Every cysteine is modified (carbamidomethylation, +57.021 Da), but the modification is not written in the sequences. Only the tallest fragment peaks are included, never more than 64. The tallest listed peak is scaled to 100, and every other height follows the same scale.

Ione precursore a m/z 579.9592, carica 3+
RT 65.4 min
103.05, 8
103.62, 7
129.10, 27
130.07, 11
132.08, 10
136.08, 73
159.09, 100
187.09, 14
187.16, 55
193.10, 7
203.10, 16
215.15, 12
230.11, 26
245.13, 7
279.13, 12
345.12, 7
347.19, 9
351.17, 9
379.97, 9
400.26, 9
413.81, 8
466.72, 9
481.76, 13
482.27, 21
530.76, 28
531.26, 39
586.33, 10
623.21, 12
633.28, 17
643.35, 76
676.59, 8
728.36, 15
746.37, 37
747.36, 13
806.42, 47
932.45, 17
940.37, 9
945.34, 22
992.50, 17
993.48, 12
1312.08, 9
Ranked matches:
1) KSAGSDSIWYGADRPK (90%)
Formula: C76H116N22O25 | Calculated mass: 1736.8482 Da | Explained intensity: 53% | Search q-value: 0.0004 | Order not fixed by the main ion series: K1-S7, A12-D13, R14-K16
Assignments: 400.26 = y3, 586.33 = y5, 643.35 = y6, 806.42 = y7, 992.50 = y8, 633.28 = b7, 746.37 = b8, 932.45 = b9, 466.72 = b9++, 129.10 = y1-H2O, 728.36 = b8-H2O, 136.08 = imm. Y, 159.09 = imm. W

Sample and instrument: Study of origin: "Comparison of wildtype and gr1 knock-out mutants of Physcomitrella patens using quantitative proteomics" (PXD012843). The biological source of the sample is Physcomitrium patens. Digestion of the proteins employed trypsin. Spectra were recorded on Q Exactive using HCD fragmentation.